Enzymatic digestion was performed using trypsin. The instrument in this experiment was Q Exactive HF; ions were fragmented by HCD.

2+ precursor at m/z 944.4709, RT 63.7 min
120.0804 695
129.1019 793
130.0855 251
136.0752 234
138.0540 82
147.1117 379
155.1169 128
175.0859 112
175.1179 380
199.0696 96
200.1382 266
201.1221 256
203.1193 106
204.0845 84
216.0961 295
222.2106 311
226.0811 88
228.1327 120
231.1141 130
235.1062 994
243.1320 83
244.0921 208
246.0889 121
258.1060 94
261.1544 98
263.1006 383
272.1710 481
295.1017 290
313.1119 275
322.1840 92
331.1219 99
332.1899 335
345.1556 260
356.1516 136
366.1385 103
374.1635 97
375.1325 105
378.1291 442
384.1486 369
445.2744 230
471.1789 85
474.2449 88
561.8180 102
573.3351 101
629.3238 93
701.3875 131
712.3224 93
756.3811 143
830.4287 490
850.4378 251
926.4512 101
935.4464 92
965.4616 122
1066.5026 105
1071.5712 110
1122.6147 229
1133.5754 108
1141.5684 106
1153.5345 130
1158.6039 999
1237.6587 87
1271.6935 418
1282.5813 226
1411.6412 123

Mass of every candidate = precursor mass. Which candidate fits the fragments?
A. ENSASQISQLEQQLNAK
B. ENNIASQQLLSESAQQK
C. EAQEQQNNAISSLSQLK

ENSASQISQLEQQLNAK, candidate A. For the b and y ions, the match counts are 11 for A, 2 for B and 1 for C.

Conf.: very strong
Fragment assignments:
129.1019  y1-H2O
130.0855  y1-NH3
147.1117  y1
200.1382  y2-H2O
201.1221  y2-NH3
216.0961  a2
226.0811  b2-H2O
244.0921  b2
313.1119  b3-H2O
331.1219  b3
332.1899  y3
374.1635  SASQ internal
384.1486  b4-H2O
445.2744  y4
471.1789  b5-H2O
573.3351  y5
701.3875  y6
712.3224  b7-H2O
830.4287  y7
1071.5712  y9
1141.5684  y10-NH3
1158.6039  y10
1271.6935  y11